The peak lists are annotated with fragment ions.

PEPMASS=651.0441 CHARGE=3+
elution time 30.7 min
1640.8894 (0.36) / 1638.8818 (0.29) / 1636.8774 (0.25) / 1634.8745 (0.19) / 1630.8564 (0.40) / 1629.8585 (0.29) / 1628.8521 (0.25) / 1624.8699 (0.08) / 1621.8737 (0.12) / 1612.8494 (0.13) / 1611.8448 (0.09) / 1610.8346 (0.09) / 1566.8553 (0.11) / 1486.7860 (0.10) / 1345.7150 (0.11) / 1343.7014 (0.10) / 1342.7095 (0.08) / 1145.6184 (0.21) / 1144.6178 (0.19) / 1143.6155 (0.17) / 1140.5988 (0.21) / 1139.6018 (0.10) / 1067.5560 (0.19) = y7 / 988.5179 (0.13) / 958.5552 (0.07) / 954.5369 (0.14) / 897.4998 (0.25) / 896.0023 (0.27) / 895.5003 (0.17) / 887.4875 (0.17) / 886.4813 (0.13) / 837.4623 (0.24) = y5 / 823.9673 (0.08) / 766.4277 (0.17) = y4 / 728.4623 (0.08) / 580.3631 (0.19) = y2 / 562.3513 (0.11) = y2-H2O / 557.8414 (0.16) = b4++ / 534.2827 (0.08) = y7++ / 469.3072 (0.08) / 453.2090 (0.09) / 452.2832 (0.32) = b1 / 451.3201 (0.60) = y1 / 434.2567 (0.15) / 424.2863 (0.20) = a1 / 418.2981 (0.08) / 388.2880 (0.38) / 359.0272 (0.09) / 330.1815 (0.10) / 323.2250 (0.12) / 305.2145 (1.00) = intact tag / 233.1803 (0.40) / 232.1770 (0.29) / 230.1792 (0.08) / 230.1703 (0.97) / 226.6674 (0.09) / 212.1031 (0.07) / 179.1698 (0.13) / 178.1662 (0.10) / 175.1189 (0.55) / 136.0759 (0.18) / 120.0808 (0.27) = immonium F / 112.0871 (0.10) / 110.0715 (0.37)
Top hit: [+304.2071]-FK[+304.2071]TEADAEK[+304.2071] 99%
Modifications: a TMTpro tag on the N-terminus, a TMTpro tag on K2 and a TMTpro tag on K9
Molecular formula: C69[13C]21H146N14[15N]6O26
Monoisotopic mass: 1950.1244 Da
Bond coverage: 6 of 8
Protein: Nucleolin (NCL, P19338)
Protein positions: 436-444
Measured neutral mass: 1950.110 Da
Order taken from the database: T3-E4, D6-A7

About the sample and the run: The origin of the sample is Homo sapiens. The sample: strain: LNCaP; material: nuclear lysate. Protein cleavage by trypsin. Spectra from Orbitrap Exploris 480, fragmentation method HCD.